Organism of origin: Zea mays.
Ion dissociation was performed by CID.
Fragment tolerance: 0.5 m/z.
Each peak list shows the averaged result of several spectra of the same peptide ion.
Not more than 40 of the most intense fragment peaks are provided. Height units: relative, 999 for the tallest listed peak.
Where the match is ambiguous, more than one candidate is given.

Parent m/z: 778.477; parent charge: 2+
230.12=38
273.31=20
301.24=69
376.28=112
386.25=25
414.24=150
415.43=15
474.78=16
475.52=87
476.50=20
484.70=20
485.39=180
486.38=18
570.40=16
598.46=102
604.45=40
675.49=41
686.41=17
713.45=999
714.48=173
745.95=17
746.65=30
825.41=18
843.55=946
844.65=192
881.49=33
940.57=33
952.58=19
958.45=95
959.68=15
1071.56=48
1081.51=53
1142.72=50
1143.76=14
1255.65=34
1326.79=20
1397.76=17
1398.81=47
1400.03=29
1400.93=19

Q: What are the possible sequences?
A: (tmt)-ALALDPAAEVK(tmt)
Certainty: very strong, 99%

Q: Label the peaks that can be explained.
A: 301.24 (b1) | 376.28 (y1) | 386.25 (a2) | 414.24 (b2) | 415.43 (b2 M+1) | 475.52 (y2) | 476.50 (y2 M+1) | 485.39 (b3) | 486.38 (b3 M+1) | 598.46 (b4) | 604.45 (y3) | 675.49 (y4) | 713.45 (b5) | 714.48 (b5 M+1) | 746.65 (y5) | 843.55 (y6) | 844.65 (y6 M+1) | 881.49 (b7) | 940.57 (y7-H2O) | 952.58 (b8) | 958.45 (y7) | 1071.56 (y8) | 1081.51 (b9) | 1142.72 (y9) | 1143.76 (y9 M+1) | 1255.65 (y10)

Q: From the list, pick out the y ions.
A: y1, y2, y3, y4, y5, y6, y7, y8, y9 and y10.